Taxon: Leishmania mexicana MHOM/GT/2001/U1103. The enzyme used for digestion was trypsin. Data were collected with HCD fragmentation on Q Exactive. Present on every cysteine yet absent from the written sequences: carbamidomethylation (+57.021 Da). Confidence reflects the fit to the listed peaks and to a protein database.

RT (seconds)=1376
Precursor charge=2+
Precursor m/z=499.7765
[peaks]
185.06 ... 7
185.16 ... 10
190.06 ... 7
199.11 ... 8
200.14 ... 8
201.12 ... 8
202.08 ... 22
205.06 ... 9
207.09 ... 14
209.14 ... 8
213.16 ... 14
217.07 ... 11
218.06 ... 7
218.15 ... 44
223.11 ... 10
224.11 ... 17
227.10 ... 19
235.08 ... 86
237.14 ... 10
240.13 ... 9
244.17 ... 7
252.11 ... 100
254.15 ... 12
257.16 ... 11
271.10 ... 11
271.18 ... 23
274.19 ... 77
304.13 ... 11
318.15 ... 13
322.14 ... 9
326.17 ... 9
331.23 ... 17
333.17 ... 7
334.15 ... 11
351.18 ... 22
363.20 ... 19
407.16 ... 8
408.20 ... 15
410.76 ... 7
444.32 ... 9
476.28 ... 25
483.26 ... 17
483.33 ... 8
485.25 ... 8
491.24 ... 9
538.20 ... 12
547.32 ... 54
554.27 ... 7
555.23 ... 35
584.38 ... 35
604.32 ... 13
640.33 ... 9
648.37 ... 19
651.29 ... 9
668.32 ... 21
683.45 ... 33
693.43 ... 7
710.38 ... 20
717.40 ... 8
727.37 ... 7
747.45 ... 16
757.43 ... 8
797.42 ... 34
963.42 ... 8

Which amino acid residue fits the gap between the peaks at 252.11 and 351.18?
With a residue mass of 99.07, valine (V) matches the gap of 99.07.

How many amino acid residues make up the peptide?
Peptide length = 9 residues.

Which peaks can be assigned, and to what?
218.15	y2 +AK
331.23	y3 +L
444.32	y4 +L
648.37	y6 +GM(ox)
252.11	b2 +NH
351.18	b3 +V
408.20	b4 +G
555.23	b5 +M(ox)
668.32	b6 +L
200.14	y2-H2O
201.12	y2-NH3
584.38	y6-CH4SO
683.45	y7-CH4SO
235.08	b2-NH3
333.17	b3-H2O
334.15	b3-NH3
491.24	b5-CH4SO
538.20	b5-NH3
604.32	b6-CH4SO
651.29	b6-NH3
717.40	b7-CH4SO
224.11	a2
304.13	int. VGM(ox)
318.15	int. GM(ox)L

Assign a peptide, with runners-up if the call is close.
{"NHVGM(ox)LLAK": 0.99}

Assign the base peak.
m/z 252.11 is assigned as b2, that is, the first 2 residues (NH), charge 1+.

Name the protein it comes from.
Uncharacterized protein (LMXM_08_0960, E9AMH0), residues 8 to 16.